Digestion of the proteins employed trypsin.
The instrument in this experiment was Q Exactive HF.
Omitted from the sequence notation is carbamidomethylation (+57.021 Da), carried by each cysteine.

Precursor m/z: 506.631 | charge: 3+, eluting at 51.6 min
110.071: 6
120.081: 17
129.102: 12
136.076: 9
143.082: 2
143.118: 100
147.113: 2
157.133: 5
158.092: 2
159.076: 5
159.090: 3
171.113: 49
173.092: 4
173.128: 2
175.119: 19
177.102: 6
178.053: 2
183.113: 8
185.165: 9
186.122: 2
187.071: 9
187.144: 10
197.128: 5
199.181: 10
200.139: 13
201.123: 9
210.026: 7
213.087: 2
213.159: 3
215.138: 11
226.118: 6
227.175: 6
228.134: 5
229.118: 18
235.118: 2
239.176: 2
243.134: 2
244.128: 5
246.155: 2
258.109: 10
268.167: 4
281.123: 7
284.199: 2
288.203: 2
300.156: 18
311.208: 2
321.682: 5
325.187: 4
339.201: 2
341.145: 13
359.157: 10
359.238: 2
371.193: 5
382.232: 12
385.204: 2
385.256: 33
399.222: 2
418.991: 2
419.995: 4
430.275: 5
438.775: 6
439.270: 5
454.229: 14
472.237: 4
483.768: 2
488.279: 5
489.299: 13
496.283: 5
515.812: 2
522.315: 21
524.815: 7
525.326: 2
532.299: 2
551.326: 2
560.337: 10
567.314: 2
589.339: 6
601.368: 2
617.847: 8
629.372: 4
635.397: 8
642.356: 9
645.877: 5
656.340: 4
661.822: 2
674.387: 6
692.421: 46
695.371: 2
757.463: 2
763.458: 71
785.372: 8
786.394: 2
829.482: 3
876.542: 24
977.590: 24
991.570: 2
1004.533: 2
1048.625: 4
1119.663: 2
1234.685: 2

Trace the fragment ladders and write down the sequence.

The precursor has m/z 506.631 and charge 3+, which gives a neutral mass of 1516.871 Da.

y fragments, read from the C-terminus, starting with one water and one proton (19.018):
y1 175.119: +156.101 = R
y2 288.203: +113.084 = L/I
y3 385.256: +97.053 = P
y4 522.315: +137.059 = H
y5 635.397: +113.082 = L/I
y6 692.421: +57.024 = G
y7 763.458: +71.037 = A
y8 876.542: +113.084 = L/I
y9 977.590: +101.048 = T
y10 1048.625: +71.035 = A
y11 1119.663: +71.038 = A
y12 1234.685: +115.022 = D
Final y -> MH+: 283.19 = a gap that this step does not resolve

b ladder as read from the N-terminus, with a proton (1.007) as the base:
b2 171.113: +170.106 = a gap, perhaps A + V, or G + L/I
b3 284.199: +113.086 = L/I
b4 399.222: +115.023 = D

Together the steps give [170.106 Da]LDAATLAGLHPLR, with each open stretch written as its mass. L stands for leucine or isoleucine, which have the same mass.

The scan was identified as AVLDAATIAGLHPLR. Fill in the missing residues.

170.106 = AV (calculated 170.106)
The whole peptide comes to 1516.873 Da, against 1516.871 measured.

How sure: 99%
Fragment annotation: y1 at 175.119; y2 at 288.203; y3 at 385.256; y4 at 522.315; y5 at 635.397; y6 at 692.421; y7 at 763.458; y7++ at 382.232; y8 at 876.542; y8++ at 438.775; y9 at 977.590; y9++ at 489.299; y10 at 1048.625; y10++ at 524.815; y11 at 1119.663; y11++ at 560.337; y12 at 1234.685; y12++ at 617.847; y13++ at 674.387; b2 at 171.113; b3 at 284.199; b4 at 399.222; b12++ at 567.314; y1-NH3 at 158.092; y10-H2O++ at 515.812; y11-H2O++ at 551.326; a2 at 143.118; internal-AA at 143.082; internal-DA-CO at 159.076; internal-AT at 173.092; internal-VL-CO at 185.165; internal-DA at 187.071; internal-TI-CO at 187.144; internal-TI-H2O at 197.128; internal-LD-CO at 201.123; internal-VL at 213.159; internal-TI at 215.138; internal-AAT-H2O at 226.118; internal-LD at 229.118; internal-HP at 235.118; internal-AAT at 244.128; internal-DAA at 258.109; internal-LDA at 300.156; internal-DAAT at 359.157; internal-LDAA at 371.193; imm H at 110.071